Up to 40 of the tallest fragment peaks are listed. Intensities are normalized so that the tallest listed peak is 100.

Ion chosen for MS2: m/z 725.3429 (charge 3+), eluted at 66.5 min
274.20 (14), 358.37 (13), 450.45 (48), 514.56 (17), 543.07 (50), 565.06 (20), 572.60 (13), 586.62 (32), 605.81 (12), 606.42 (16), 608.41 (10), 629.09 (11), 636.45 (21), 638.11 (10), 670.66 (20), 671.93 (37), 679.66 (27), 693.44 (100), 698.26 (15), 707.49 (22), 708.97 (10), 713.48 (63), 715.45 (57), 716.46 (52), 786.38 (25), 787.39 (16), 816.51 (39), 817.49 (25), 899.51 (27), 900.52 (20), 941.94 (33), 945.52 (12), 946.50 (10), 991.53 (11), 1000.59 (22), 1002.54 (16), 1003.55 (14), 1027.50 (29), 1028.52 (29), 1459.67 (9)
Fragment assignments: 274.20: y2 +VR, 715.45: y6, 358.37: y6++, 816.51: y7 +T, 945.52: y8 +E, 1002.54: y9 +G, 638.11: y12++ +QGS, 786.38: b4, 899.51: b5 +L, 450.45: b5++, 1027.50: b6 +Q, 543.07: b7++ +G, 586.62: b8++ +S, 679.66: b10++ +GE, 565.06: y11-H2O++, 629.09: y12-H2O++, 605.81: b9-H2O++, 787.39: b4 isotope, 817.49: y7 isotope, 900.52: b5 isotope
First choice: (+229.16)-M(+15.99)MDYLQGSGETPQTDVR isolated at M+1
Confidence: 90%
Lower-ranked matches: none found
Mods: a TMT 6/10/11-plex tag on the N-terminus and oxidation on M1; Monoisotopic mass: 2172.0030 Da

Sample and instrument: Derived from Homo sapiens. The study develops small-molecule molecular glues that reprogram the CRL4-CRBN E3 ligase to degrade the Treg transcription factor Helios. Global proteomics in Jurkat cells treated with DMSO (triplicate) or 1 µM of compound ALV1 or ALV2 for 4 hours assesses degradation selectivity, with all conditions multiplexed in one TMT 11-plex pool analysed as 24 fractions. Sample details: run type: fraction series; strain: Jurkat; material: cells; health: T-cell acute lymphoblastic leukemia cell line; time: 4 hours; tmt channels: vehicle (DMSO) x3, ALV1 1 µM, ALV2 1 µM; fraction: 24. The digesting enzyme was trypsin. Acquired on Orbitrap Fusion Lumos with CID. Fragments were measured at unit resolution, so match them within 0.5 m/z.